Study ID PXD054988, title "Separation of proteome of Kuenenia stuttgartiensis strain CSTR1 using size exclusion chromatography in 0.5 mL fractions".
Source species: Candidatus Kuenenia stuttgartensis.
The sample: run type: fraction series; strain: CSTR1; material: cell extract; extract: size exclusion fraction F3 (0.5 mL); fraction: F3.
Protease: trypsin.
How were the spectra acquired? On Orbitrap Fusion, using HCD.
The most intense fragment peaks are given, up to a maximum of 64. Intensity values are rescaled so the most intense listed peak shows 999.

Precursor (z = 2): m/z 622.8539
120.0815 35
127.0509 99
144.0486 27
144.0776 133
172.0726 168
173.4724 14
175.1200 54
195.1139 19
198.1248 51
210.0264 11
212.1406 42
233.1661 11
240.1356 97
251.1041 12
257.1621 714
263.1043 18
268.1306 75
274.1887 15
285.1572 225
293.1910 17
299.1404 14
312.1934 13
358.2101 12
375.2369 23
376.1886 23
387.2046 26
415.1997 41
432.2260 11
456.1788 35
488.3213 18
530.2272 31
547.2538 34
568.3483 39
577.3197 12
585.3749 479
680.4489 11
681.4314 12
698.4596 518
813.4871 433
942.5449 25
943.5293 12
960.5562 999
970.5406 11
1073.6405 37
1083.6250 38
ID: [Carbamidomethyl]-NLFDLPLTVR
Match probability: 75%
Also possible: other, 25%
Ions assigned:
960.5562	y8
257.1621	a2
698.4596	y6
585.3749	y5
813.4871	y7
285.1572	b2
172.0726	b1
144.0776	a1
268.1306	b2-NH3
175.1200	y1
415.1997	b3-NH3
568.3483	y5-NH3
1073.6405	y9
120.0815	imm F
547.2538	b4
530.2272	b4-NH3
942.5449	y8-H2O
375.2369	y3
376.1886	int(LFD)
488.3213	y4
263.1043	int(FD)
293.1910	y5++
274.1887	y2
312.1934	int(PLT)
358.2101	y3-NH3
681.4314	y6-NH3
943.5293	y8-NH3
432.2260	b3
680.4489	y6-H2O